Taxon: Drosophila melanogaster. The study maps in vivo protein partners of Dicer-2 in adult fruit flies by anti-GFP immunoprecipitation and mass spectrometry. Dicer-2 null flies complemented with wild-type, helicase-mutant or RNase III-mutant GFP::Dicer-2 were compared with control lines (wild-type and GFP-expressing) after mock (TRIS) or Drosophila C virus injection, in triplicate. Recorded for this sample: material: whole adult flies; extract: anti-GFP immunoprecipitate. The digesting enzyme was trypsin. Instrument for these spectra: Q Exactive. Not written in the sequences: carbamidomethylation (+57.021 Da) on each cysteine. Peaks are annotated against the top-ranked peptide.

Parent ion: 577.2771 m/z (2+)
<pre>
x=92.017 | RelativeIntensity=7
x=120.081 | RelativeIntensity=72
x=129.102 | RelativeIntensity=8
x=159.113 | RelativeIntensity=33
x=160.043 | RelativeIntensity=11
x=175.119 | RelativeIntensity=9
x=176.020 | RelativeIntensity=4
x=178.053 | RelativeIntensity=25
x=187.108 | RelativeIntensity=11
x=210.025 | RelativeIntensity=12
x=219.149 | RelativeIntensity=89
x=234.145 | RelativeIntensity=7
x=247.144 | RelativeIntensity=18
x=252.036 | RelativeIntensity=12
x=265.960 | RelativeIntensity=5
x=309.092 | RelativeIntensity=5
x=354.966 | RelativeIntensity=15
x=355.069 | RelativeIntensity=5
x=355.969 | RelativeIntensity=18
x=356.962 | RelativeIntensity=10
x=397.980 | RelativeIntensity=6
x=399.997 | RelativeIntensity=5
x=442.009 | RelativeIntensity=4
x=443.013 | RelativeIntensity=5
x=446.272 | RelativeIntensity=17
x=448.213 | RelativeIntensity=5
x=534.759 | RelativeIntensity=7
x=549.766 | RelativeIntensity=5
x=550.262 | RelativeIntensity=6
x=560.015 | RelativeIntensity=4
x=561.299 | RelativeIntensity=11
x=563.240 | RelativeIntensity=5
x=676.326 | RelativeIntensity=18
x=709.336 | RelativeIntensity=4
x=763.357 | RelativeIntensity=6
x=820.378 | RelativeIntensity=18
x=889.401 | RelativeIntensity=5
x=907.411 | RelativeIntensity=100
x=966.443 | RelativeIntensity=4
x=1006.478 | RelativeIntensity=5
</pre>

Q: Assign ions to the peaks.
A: 175.119 is y1 +R, 446.272 is y4 +GTL, 561.299 is y5 +D, 676.326 is y6 +D, 763.357 is y7 +S, 820.378 is y8 +G, 907.411 is y9 +S, 1006.478 is y10 +V, 247.144 is b2 +FV, 889.401 is y9-H2O, 219.149 is a2, 159.113 is internal VS-CO, 187.108 is internal VS, 120.081 is imm F

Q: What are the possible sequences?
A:
* FVSGSDDGTLR | near certain, 99%